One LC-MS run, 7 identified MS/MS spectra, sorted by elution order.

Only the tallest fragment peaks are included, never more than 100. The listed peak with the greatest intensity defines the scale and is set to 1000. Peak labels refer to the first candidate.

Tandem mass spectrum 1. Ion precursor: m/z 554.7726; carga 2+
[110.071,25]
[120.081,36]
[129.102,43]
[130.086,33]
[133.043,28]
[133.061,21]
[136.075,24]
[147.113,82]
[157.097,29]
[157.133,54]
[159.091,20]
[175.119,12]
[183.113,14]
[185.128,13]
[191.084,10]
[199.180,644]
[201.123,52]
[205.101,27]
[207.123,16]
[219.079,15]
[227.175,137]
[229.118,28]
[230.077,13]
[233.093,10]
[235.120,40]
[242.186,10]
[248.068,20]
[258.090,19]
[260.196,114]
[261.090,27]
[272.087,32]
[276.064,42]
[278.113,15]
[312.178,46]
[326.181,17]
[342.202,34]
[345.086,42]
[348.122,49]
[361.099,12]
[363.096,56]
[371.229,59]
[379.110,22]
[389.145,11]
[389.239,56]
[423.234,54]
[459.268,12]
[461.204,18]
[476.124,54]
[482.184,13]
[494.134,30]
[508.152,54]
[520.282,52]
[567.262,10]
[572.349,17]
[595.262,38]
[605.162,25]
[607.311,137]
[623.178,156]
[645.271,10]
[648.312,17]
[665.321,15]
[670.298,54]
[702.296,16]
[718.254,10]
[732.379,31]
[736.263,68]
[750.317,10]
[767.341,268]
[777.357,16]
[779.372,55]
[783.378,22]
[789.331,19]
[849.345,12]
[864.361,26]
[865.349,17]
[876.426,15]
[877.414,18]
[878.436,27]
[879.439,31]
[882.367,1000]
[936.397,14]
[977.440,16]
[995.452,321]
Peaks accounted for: 147.113 (y1) | 260.196 (y2) | 389.239 (y3) | 520.282 (y4) | 607.311 (y5) | 767.341 (y6) | 882.367 (y7) | 995.452 (y8) | 227.175 (b2) | 342.202 (b3) | 849.345 (b7) | 129.102 (y1-H2O) | 130.086 (y1-NH3) | 242.186 (y2-H2O) | 371.229 (y3-H2O) | 750.317 (y6-NH3) | 864.361 (y7-H2O) | 865.349 (y7-NH3) | 977.440 (y8-H2O) | 702.296 (b6-H2O) | 199.180 (a2) | 191.084 (SM-CO internal) | 201.123 (LD-CO internal) | 219.079 (SM internal) | 229.118 (LD internal) | 233.093 (ME-CO internal) | 248.068 (C(cam)S internal) | 261.090 (ME internal) | 276.064 (DC(cam) internal) | 345.086 (DC(cam)S-H2O internal) | 348.122 (SME internal) | 361.099 (C(cam)SM-H2O internal) | 363.096 (DC(cam)S internal) | 379.110 (C(cam)SM internal) | 389.145 (LDC(cam) internal) | 461.204 (SMEI internal) | 494.134 (DC(cam)SM internal) | 508.152 (C(cam)SME internal) | 133.043 (immonium C(cam))
Call: LLDC(cam)SMEIK [very strong]
Calculated monoisotopic mass: 1107.5304 Da | Bonds covered: 8 of 8

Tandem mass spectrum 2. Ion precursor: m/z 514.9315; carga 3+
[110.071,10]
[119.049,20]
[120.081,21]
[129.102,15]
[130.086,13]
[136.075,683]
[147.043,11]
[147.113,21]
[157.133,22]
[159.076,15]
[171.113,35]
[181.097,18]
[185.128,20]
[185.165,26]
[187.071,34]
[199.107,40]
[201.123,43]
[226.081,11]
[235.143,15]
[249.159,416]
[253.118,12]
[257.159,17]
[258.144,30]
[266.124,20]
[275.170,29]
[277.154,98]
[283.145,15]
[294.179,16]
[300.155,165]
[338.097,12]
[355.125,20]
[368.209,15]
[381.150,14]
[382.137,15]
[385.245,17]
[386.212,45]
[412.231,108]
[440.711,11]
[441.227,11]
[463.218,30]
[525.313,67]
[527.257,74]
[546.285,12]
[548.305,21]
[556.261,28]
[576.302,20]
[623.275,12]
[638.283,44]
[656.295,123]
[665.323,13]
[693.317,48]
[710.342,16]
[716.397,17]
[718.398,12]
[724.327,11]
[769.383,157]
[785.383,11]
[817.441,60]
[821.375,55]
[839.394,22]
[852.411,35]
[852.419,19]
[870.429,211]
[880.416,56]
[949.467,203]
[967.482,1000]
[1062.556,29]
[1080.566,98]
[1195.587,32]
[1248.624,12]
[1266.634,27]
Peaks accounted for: 147.113 (y1) | 275.170 (y2) | 412.231 (y3) | 527.257 (y4) | 656.295 (y5) | 769.383 (y6) | 870.429 (y7) | 967.482 (y8) | 1080.566 (y9) | 1195.587 (y10) | 1266.634 (y11) | 277.154 (b2) | 463.218 (b4) | 576.302 (b5) | 129.102 (y1-H2O) | 130.086 (y1-NH3) | 257.159 (y2-H2O) | 258.144 (y2-NH3) | 638.283 (y5-H2O) | 852.419 (y7-H2O) | 949.467 (y8-H2O) | 1062.556 (y9-H2O) | 1248.624 (y11-H2O) | 249.159 (a2) | 548.305 (a5) | 157.133 (LA-CO internal) | 159.076 (AD-CO internal) | 171.113 (PT-CO internal) | 181.097 (PT-H2O internal) | 185.128 (LA internal) | 187.071 (AD internal) | 199.107 (PT internal) | 266.124 (HQ internal) | 300.155 (LAD internal) | 381.150 (DHQ internal) | 382.137 (EDH internal) | 556.261 (PTLED internal) | 693.317 (PTLEDH internal) | 110.071 (immonium H) | 136.075 (immonium Y)
Call: YLADLPTLEDHQK [very strong]
Calculated monoisotopic mass: 1541.7726 Da | Bonds covered: 11 of 12

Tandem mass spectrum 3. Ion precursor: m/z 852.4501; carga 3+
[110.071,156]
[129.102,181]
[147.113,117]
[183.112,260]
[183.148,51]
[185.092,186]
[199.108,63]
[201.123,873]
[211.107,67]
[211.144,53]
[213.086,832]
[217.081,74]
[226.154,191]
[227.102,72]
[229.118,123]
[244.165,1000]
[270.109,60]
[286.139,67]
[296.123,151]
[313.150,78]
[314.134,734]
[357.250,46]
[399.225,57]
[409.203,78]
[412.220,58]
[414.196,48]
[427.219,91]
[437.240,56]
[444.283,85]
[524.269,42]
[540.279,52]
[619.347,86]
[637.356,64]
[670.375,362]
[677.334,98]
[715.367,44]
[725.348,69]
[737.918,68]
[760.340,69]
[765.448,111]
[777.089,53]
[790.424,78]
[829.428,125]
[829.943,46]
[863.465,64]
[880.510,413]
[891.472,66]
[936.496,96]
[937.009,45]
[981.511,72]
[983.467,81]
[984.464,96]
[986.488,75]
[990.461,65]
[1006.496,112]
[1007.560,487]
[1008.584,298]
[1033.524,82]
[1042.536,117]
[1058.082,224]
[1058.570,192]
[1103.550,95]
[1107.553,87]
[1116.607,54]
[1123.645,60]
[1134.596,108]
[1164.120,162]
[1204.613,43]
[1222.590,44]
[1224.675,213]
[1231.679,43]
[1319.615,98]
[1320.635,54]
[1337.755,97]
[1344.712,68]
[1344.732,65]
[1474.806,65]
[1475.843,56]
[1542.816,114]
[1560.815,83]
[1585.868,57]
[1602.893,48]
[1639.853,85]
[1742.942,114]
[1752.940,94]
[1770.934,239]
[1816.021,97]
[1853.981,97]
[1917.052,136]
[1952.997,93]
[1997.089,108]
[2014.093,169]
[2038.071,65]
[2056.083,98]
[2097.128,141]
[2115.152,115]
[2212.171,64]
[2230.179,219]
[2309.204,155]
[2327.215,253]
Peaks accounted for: 147.113 (y1) | 244.165 (y2) | 357.250 (y3) | 444.283 (y4) | 670.375 (y6) | 880.510 (y8) | 1123.645 (y10) | 1224.675 (y11) | 1337.755 (y12) | 1474.806 (y13) | 737.918 (y13++) | 1602.893 (y14) | 1816.021 (y16) | 1917.052 (y17) | 2014.093 (y18) | 1007.560 (y18++) | 2115.152 (y19) | 1058.082 (y19++) | 2230.179 (y20) | 2327.215 (y21) | 1164.120 (y21++) | 229.118 (b2) | 129.102 (y1-H2O) | 226.154 (y2-H2O) | 765.448 (y7-H2O) | 1585.868 (y14-NH3) | 1997.089 (y18-NH3) | 2097.128 (y19-H2O) | 2212.171 (y20-H2O) | 2309.204 (y21-H2O) | 211.107 (b2-H2O) | 829.428 (b15-H2O++) | 201.123 (a2) | 183.148 (PL-CO internal) | 185.092 (PD-CO internal) | 199.108 (TP internal) | 211.144 (PL internal) | 213.086 (PD internal) | 217.081 (DT internal) | 227.102 (PE internal) | 296.123 (PDT-H2O internal) | 313.150 (PTN internal) | 314.134 (PDT internal) | 412.220 (PTNV internal) | 414.196 (TPTN internal) | 427.219 (LPES internal) | 437.240 (PLPE internal) | 524.269 (PLPES internal) | 540.279 (PTNVQ internal) | 637.356 (PLPESI internal) | 677.334 (PTNVQH internal) | 110.071 (immonium H)
Call: EVPDTPTNVQHLTDKPLPESIPK [very strong]
Calculated monoisotopic mass: 2554.3279 Da | Bonds covered: 17 of 22

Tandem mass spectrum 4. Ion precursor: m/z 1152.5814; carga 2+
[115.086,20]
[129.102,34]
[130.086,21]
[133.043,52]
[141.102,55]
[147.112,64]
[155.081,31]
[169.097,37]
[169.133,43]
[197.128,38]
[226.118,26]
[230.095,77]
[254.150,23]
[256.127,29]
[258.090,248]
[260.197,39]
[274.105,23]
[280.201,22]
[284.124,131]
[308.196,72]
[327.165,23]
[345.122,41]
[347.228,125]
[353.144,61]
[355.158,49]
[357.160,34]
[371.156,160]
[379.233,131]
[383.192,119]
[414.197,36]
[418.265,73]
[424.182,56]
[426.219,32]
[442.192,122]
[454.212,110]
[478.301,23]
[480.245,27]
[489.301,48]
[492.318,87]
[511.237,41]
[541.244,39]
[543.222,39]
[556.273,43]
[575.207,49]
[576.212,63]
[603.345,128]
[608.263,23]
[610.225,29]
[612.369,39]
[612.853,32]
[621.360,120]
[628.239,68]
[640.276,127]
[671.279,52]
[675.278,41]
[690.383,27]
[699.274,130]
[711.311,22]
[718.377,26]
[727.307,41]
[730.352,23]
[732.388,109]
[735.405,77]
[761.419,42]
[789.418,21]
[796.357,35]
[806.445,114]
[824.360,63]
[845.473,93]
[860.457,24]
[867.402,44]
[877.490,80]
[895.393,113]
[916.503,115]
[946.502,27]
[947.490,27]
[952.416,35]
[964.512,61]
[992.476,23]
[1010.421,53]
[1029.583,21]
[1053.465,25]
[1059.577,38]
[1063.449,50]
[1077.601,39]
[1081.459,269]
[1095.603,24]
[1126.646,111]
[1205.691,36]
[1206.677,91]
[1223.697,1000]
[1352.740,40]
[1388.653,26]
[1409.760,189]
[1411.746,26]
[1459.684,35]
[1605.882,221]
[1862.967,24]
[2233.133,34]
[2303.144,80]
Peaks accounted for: 147.112 (y1) | 260.197 (y2) | 347.228 (y3) | 418.265 (y4) | 489.301 (y5) | 603.345 (y6) | 732.388 (y7) | 845.473 (y8) | 916.503 (y9) | 1029.583 (y10) | 1126.646 (y11) | 1223.697 (y12) | 1352.740 (y13) | 1409.760 (y14) | 1605.882 (y16) | 1862.967 (y18) | 169.097 (b2) | 226.118 (b3) | 355.158 (b4) | 442.192 (b5) | 699.274 (b7) | 895.393 (b9) | 952.416 (b10) | 1081.459 (b11) | 1388.653 (b14) | 1459.684 (b15) | 129.102 (y1-H2O) | 130.086 (y1-NH3) | 1205.691 (y12-H2O) | 1206.677 (y12-NH3) | 424.182 (b5-H2O) | 1063.449 (b11-H2O) | 141.102 (a2) | 327.165 (a4) | 414.197 (a5) | 671.279 (a7) | 867.402 (a9) | 1053.465 (a11) | 155.081 (PG internal) | 169.133 (PV-CO internal) | 197.128 (PV internal) | 230.095 (PC(cam)-CO internal) | 254.150 (PVG internal) | 258.090 (PC(cam) internal) | 274.105 (GES internal) | 284.124 (PGE internal) | 308.196 (PPL internal) | 345.122 (SPC(cam) internal) | 357.160 (C(cam)PV internal) | 371.156 (PGES internal) | 379.233 (PPLA internal) | 383.192 (PVGE internal) | 454.212 (PC(cam)PV internal) | 480.245 (PVGEP internal) | 492.318 (PPLAL internal) | 621.360 (PPLALE internal) | 628.239 (PGESPC(cam) internal) | 640.276 (PC(cam)PVGE internal) | 133.043 (immonium C(cam))
Call: APGESPC(cam)PVGEPPLALENAASLK [very strong]
Calculated monoisotopic mass: 2303.1467 Da | Bonds covered: 19 of 22

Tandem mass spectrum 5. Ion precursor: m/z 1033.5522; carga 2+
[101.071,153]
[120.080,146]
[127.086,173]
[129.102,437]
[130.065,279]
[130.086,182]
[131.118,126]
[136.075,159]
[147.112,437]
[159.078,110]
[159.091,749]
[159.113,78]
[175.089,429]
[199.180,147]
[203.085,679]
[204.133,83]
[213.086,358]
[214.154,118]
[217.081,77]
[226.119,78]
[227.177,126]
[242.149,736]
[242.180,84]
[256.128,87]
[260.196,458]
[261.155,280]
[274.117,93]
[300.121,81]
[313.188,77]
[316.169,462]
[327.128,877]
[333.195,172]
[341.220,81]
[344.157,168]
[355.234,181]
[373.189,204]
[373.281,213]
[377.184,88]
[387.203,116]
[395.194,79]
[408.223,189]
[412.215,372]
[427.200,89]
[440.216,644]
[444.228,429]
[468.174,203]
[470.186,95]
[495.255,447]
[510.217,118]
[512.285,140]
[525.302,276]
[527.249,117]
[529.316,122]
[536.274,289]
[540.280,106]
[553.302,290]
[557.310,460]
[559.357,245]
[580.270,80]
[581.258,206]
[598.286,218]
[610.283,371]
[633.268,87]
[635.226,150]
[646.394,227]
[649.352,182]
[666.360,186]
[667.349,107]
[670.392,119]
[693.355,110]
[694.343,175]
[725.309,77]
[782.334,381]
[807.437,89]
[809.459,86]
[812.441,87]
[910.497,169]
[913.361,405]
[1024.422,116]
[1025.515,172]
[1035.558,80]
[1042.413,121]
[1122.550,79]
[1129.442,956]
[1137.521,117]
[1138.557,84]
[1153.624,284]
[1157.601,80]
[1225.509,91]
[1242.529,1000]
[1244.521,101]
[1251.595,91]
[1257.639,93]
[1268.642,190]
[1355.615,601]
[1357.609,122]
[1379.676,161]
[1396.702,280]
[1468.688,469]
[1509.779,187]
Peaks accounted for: 147.112 (y1) | 260.196 (y2) | 373.281 (y3) | 559.357 (y4) | 646.394 (y5) | 809.459 (y6) | 910.497 (y7) | 1025.515 (y8) | 1153.624 (y9) | 1268.642 (y10) | 1396.702 (y11) | 1509.779 (y12) | 203.085 (b2) | 316.169 (b3) | 444.228 (b4) | 557.310 (b5) | 670.392 (b6) | 1257.639 (b11) | 129.102 (y1-H2O) | 130.086 (y1-NH3) | 1379.676 (y11-NH3) | 427.200 (b4-NH3) | 540.280 (b5-NH3) | 512.285 (b9-H2O++) | 175.089 (a2) | 529.316 (a5) | 355.234 (LQL internal) | 373.189 (MLQ internal) | 387.203 (SWL internal) | 101.071 (immonium Q) | 136.075 (immonium Y) | 159.091 (immonium W)
Call: AMLQLLQDKDTYSWLLK [very strong]
Calculated monoisotopic mass: 2065.0918 Da | Bonds covered: 15 of 16
Another precursor seems to contribute: ASPDNLLILSEMGDDSFNK [z=2] - 256.128 (b3) | 261.155 (y2) | 408.223 (y3) | 495.255 (y4) | 610.283 (y5) | 725.309 (y6) | 782.334 (y7) | 1042.413 (y9) | 1129.442 (y10) | 1242.529 (y11) | 1355.615 (y12) | 1468.688 (y13)

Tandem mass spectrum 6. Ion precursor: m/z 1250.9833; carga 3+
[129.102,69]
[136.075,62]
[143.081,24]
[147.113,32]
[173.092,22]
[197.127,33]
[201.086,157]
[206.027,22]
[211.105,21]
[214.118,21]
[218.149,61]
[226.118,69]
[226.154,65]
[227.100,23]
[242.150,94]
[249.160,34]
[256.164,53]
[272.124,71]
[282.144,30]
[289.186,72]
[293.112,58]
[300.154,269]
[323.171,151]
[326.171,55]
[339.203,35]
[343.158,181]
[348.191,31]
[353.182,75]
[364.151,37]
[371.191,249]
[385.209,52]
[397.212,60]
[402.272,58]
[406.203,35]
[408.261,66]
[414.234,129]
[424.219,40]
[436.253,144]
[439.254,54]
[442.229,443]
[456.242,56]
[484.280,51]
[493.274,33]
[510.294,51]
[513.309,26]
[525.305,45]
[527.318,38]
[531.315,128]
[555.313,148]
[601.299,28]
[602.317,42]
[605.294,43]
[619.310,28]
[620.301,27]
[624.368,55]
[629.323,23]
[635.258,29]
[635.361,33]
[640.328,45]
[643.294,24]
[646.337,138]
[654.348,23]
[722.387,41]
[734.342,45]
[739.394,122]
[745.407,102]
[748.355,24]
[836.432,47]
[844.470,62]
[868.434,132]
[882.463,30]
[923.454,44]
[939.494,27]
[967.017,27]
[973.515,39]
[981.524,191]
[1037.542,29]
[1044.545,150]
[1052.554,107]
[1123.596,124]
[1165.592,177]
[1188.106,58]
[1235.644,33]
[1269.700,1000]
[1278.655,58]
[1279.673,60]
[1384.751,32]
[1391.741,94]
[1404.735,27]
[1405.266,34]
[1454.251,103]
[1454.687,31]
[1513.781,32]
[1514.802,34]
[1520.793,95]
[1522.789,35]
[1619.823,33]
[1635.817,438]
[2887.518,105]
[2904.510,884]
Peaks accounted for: 147.113 (y1) | 218.149 (y2) | 289.186 (y3) | 402.272 (y4) | 531.315 (y5) | 646.337 (y6) | 745.407 (y7) | 844.470 (y8) | 973.515 (y9) | 1044.545 (y10) | 1269.700 (y12) | 635.361 (y12++) | 1513.781 (y14) | 2904.510 (y27) | 201.086 (b2) | 300.154 (b3) | 371.191 (b4) | 442.229 (b5) | 555.313 (b6) | 129.102 (y1-H2O) | 2887.518 (y27-NH3) | 282.144 (b3-H2O) | 353.182 (b4-H2O) | 424.219 (b5-H2O) | 173.092 (a2) | 414.234 (a5) | 527.318 (a6) | 143.081 (AA internal) | 226.118 (PQ internal) | 226.154 (PK internal) | 227.100 (EP internal) | 242.150 (QI internal) | 256.164 (AAI internal) | 293.112 (YE internal) | 323.171 (PPQ internal) | 339.203 (PQI internal) | 348.191 (AIY internal) | 385.209 (EIAA internal) | 436.253 (PPQI internal) | 493.274 (PPQIG internal) | 525.305 (PKAEV internal) | 624.368 (PKAEVV internal) | 136.075 (immonium Y)
Call: AEVAAIYEPPQIGTQNSLELLEDPKAEVVDEIAAK [very strong]
Calculated monoisotopic mass: 3749.9251 Da | Bonds covered: 18 of 34

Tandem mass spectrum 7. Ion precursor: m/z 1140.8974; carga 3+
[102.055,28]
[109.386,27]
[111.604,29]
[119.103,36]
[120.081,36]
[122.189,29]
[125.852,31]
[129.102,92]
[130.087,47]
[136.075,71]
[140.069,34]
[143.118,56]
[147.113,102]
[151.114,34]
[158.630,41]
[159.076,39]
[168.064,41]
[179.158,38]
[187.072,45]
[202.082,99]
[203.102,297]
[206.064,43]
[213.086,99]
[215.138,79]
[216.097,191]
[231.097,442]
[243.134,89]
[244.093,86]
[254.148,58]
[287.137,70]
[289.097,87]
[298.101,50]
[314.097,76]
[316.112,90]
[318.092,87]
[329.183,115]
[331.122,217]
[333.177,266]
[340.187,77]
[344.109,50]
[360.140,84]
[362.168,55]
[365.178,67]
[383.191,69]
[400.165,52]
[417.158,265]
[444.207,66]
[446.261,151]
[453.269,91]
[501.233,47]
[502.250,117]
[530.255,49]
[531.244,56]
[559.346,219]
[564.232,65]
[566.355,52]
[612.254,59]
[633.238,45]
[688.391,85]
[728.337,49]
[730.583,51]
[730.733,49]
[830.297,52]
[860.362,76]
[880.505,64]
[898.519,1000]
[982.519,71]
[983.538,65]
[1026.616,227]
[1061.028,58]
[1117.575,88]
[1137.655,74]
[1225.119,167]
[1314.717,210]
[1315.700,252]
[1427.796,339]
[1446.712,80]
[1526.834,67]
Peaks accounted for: 147.113 (y1) | 333.177 (y3) | 446.261 (y4) | 559.346 (y5) | 688.391 (y6) | 898.519 (y8) | 1026.616 (y9) | 1314.717 (y11) | 1427.796 (y12) | 1526.834 (y13) | 231.097 (b2) | 360.140 (b3) | 417.158 (b4) | 530.255 (b5) | 860.362 (b8) | 129.102 (y1-H2O) | 130.087 (y1-NH3) | 880.505 (y8-H2O) | 1137.655 (y10-NH3) | 213.086 (b2-H2O) | 203.102 (a2) | 502.250 (a5) | 159.076 (EG-CO internal) | 187.072 (EG internal) | 202.082 (SN internal) | 215.138 (EI-CO internal) | 216.097 (SQ internal) | 243.134 (EI internal) | 244.093 (NE internal) | 289.097 (C(cam)Q internal) | 298.101 (EEG-H2O internal) | 316.112 (EEG internal) | 318.092 (SDD internal) | 329.183 (ISQ internal) | 331.122 (SNE internal) | 340.187 (PLE internal) | 362.168 (DFV internal) | 444.207 (ISNE internal) | 453.269 (PLEL internal) | 566.355 (PLELL internal) | 102.055 (immonium E) | 120.081 (immonium F)
Call: TEEGISNEISQLESDDFVIC(cam)QKPLELLGEK [very strong]
Calculated monoisotopic mass: 3419.6654 Da | Bonds covered: 15 of 29

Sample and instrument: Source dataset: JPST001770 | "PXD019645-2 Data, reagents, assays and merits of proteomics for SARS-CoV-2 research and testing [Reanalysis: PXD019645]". The protein sample was treated with trypsin for digestion. Recorded on Orbitrap Fusion Lumos.